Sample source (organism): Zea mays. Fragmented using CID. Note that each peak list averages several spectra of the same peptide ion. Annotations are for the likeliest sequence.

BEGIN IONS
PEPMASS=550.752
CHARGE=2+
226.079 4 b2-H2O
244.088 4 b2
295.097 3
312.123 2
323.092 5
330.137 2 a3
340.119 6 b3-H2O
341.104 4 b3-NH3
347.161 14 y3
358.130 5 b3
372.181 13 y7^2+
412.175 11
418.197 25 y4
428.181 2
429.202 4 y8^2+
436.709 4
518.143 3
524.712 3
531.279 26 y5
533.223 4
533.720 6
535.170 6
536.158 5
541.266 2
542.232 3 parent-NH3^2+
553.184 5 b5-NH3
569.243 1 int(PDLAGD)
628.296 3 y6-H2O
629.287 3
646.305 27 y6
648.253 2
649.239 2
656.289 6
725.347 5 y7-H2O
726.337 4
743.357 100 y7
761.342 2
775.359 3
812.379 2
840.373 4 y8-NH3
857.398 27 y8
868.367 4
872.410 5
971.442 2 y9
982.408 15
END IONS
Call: ENNPDLAGDR (99%)
Modified residues: none
Monoisotopic mass: 1099.4894 Da
Intensity explained: 73%
Backbone bonds with an ion: 7 of 9
Stretches of unproven order: G8-R10